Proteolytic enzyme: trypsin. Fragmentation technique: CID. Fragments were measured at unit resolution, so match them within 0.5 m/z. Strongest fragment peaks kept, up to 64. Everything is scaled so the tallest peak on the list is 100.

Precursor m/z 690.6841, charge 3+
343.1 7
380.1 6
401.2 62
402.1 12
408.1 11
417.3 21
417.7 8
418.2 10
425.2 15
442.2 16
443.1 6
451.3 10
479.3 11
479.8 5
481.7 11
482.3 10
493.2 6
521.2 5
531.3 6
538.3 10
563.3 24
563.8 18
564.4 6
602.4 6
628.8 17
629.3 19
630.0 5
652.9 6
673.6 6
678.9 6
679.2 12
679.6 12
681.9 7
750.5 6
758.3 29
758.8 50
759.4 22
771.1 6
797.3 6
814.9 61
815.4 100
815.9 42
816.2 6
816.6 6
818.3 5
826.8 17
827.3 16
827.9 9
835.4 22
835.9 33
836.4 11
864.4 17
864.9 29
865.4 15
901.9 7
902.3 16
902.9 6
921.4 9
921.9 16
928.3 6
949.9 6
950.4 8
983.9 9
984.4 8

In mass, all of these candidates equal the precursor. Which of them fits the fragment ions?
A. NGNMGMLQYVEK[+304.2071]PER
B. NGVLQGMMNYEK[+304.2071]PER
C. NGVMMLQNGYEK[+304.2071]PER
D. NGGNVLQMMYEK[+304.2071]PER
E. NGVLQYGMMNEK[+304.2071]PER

Option D, NGGNVLQMMYEK[+304.2071]PER.

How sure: confident
Peak assignments:
m/z 343.1: b4
m/z 401.2: y3
m/z 402.1: y3 M+1
m/z 417.3: y4^2
m/z 425.2: b5-NH3
m/z 442.2: b5
m/z 443.1: b5 M+1
m/z 563.3: y6^2
m/z 629.3: y7^2
m/z 758.8: y9^2
m/z 815.4: y10^2
m/z 835.9: b12^2
m/z 864.9: y11^2
m/z 921.9: y12^2
m/z 949.9: y13^2